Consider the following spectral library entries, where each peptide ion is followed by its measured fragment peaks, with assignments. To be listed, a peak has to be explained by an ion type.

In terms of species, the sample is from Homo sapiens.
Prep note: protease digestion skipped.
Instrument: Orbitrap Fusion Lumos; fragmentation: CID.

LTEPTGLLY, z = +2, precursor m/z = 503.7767
182.081 30 y1
197.128 2 b2-H2O
295.164 40 y2
326.170 9 b3-H2O
344.181 8 b3
408.248 8 y3
465.270 14 y4
495.261 2 prec-NH3²⁺
542.279 13 b5
599.302 10 b6
663.370 26 y6
694.374 5 b7-H2O
712.386 58 b7
807.459 11 b8-H2O
825.470 100 b8
Posterior probability: 99%

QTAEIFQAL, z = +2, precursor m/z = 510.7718
203.139 36 y2
276.134 8 internal FQ
313.186 13 y3-H2O
314.171 5 y3-NH3
331.197 47 y3
347.171 3 internal FQA
413.167 4 b4-NH3
415.221 3 internal TAEI
430.193 11 b4
460.254 3 y4-H2O
461.240 4 y4-NH3
478.265 100 y4
525.266 13 b5-H2O
526.247 6 b5-NH3
543.276 86 b5
591.350 11 y5
672.333 9 b6-H2O
690.345 77 b6
720.396 2 y6
800.391 9 b7-H2O
818.404 100 b7
871.431 8 b8-H2O
872.420 8 b8-NH3
889.441 92 b8
Posterior probability: 99%

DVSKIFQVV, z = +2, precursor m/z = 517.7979
187.108 23 a2
215.102 15 b2
216.134 8 internal SK
217.154 20 y2
228.134 1 internal QV
276.134 2 internal FQ
302.134 3 b3
315.201 2 internal VSK
327.202 7 y3-H2O
328.186 4 y3-NH3
345.213 21 y3
375.201 2 internal FQV
389.218 2 internal IFQ
400.718 2 b7-H2O²⁺
409.723 9 b7²⁺
430.229 16 b4
450.252 15 b8-H2O²⁺
459.258 100 b8²⁺
488.286 10 internal IFQV
492.281 22 y4
525.304 2 b5-H2O
543.313 23 b5
605.366 7 y5
672.375 1 b6-H2O
690.382 42 b6
733.460 6 y6
800.430 3 b7-H2O
803.467 2 y7-NH3
818.440 73 b7
820.492 83 y7
899.497 3 b8-H2O
917.509 58 b8
Posterior probability: 99%